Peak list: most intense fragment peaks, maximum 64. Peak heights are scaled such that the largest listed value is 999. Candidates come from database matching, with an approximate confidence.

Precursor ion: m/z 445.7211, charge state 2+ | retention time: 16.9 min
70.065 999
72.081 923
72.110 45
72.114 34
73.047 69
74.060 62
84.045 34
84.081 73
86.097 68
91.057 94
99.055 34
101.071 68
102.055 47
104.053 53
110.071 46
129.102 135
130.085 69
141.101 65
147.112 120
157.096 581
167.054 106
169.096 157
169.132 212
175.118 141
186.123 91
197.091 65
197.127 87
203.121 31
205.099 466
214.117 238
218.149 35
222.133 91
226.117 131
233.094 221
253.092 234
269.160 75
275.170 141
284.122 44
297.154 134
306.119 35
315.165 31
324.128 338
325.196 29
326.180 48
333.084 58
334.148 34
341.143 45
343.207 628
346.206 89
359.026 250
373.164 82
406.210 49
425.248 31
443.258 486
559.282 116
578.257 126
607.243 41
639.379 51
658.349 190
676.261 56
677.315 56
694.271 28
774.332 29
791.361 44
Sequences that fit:
1. TMVTDPAR (confidence 90%)
Calculated mass: 889.4328 Da
Mass error: -5.7 ppm
Explained intensity: 45%
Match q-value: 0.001
Protein: Tryptophan--tRNA ligase (trpS, A0A0K2GHJ2)
Position in protein: 222-229
Stretches of unproven order: T1-M2, T4-D5, P6-A7
Labelled peaks:
70.065: immonium P
72.081: immonium V
74.060: a1
104.053: immonium M
141.101: internal PA-CO
169.096: internal PA
175.118: y1
205.099: a2
233.094: b2
284.122: internal DPA
325.196: y3-H2O
326.180: y3-NH3
343.207: y3
559.282: y5
658.349: y6
Likely also present: DHAPEGSPVPAGAK/3 at m/z 444.89, with y1 147.112, y2 218.149, b2 253.092, y3 275.170, b3 324.128, y4 346.206, y5 443.258, b6 607.243, y7 639.379, b7 694.271

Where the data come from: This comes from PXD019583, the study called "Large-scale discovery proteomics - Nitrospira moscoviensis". Sample source (organism): Nitrospira moscoviensis. Sample conditions: run type: fraction series; strain: M-1; genome: NZ_CP011801.1; material: cells; medium: NOB mineral salts medium with nitrite; setting: membrane bioreactor, steady state; extract: soluble protein fraction, high pH reversed-phase fractionated; fraction: high pH fraction 2. Digestion enzyme: trypsin. Spectra from Q Exactive.